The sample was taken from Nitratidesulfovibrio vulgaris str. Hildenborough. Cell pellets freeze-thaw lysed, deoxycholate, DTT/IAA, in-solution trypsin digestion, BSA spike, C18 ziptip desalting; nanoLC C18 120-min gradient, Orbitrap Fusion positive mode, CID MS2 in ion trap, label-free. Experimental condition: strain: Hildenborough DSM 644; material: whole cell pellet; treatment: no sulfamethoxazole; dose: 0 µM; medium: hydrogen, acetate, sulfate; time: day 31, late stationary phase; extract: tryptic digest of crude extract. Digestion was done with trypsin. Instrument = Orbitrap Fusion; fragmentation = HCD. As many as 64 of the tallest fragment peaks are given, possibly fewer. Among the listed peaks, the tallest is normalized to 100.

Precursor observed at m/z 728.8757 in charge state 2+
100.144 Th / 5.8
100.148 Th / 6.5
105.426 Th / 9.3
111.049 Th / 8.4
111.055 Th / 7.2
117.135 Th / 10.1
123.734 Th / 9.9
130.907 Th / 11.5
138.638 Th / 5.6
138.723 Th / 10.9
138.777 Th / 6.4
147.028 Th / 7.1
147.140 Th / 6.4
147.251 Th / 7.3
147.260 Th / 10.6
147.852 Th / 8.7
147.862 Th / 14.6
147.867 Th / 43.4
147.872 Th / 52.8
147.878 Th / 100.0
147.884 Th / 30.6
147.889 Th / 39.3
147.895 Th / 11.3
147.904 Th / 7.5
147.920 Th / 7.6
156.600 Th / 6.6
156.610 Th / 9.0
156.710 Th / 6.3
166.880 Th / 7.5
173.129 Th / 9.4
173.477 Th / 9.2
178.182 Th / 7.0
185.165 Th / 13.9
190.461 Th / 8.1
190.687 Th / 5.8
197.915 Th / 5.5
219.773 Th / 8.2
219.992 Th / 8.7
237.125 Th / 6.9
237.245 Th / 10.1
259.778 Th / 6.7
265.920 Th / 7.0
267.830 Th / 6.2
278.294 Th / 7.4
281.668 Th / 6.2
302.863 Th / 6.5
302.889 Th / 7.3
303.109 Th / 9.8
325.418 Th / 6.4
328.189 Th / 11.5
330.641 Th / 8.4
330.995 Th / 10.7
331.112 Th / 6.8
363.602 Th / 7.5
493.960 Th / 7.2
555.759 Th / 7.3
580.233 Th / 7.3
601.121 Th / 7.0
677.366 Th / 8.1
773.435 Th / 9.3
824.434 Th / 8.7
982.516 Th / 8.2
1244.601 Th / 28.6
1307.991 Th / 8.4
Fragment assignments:
- y5+, 677.366
- y6+, 824.434
- y10+, 1244.601
- b3+, 328.189
- a2+, 185.165
Candidates, best first:
- VIDFSAFYELPR (90%)
Precursor mass error: -2.0 ppm
Bonds covered: 4 of 11
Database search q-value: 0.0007
Measured neutral mass: 1455.737 Da
Stretches of unproven order: V1-I2, F4-A6, Y8-R12